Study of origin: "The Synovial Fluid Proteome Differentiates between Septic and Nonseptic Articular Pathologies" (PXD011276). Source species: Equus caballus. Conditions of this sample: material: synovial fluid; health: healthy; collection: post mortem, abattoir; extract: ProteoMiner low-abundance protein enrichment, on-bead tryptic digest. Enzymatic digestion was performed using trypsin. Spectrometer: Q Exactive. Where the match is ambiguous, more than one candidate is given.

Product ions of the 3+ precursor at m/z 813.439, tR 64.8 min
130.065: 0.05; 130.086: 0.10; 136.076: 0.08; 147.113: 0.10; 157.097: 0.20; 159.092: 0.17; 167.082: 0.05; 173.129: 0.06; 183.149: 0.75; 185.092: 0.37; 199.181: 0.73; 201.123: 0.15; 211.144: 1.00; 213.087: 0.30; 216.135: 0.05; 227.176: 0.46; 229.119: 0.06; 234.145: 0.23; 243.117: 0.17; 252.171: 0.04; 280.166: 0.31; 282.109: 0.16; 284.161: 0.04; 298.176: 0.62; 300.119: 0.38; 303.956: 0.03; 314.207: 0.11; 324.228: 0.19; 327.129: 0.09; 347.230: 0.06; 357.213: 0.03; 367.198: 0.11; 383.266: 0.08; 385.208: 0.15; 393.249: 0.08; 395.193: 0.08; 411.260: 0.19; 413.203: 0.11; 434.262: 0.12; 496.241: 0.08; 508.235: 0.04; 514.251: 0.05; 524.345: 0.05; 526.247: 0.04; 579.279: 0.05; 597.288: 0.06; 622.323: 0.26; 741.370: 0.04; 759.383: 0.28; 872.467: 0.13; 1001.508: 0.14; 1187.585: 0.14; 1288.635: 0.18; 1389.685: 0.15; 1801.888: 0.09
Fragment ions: {"199.181": "a_2", "298.176": "int LSP", "227.176": "b_2", "300.119": "int PDS", "280.166": "int LSP-18", "759.383": "y_7", "622.323": "y_6", "234.145": "y_2", "411.260": "b_4", "324.228": "int PLL", "1288.635": "y_11", "159.092": "W immonium", "282.109": "int PDS-18", "1389.685": "y_12", "1187.585": "y_10", "1001.508": "y_9", "872.467": "y_8", "434.262": "y_4", "314.207": "b_3", "413.203": "int LPDS", "147.113": "y_1", "130.086": "y_1-17", "1801.888": "y_16", "393.249": "b_4-18", "383.266": "a_4", "347.230": "y_3", "514.251": "int PDSLT", "216.135": "y_2-18", "524.345": "b_5", "741.370": "y_7-18"}
Shortlist:
1. LLSPLLPDSLTTWEIHGMSLSK 0.99
PTMs: none
Share of listed intensity explained: 59%
Protein: C4a anaphylatoxin (LOC100059239, A0A9L0R7H5)
Position in protein: 794-815
Protein's organism: Equus caballus
Precursor neutral mass: 2437.295 Da
Stretches of unproven order: P7-L10, G17-M18